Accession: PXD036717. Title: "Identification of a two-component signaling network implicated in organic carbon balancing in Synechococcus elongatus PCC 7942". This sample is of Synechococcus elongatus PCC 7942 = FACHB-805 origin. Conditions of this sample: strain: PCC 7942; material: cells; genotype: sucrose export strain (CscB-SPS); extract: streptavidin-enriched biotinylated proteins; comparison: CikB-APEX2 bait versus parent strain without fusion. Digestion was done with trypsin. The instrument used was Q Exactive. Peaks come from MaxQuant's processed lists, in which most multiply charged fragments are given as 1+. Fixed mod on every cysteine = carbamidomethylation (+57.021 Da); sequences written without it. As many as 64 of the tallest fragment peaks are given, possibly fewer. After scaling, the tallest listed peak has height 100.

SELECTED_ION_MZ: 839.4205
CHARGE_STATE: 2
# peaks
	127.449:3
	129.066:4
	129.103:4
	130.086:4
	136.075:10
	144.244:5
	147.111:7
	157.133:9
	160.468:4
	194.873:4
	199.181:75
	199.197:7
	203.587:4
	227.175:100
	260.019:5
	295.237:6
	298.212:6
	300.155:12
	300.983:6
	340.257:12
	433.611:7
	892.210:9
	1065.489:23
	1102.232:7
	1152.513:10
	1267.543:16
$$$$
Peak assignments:
- 147.111: y1
- 1065.489: y10
- 1152.513: y11
- 1267.543: y12
- 227.175: b2
- 340.257: b3
- 129.103: y1-18
- 130.086: y1-17
- 199.181: a2
- 298.212: internal LLA
- 300.155: internal LAD
Assignment: ILLADSGTGNSEEMLK (prob. 90%)
Modified residues: none
Calculated monoisotopic mass: 1676.8291 Da
Error: -1.6 ppm
Explained intensity: 75%
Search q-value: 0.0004
Measured neutral mass: 1676.826 Da
Residues the ladder does not order: G7-L15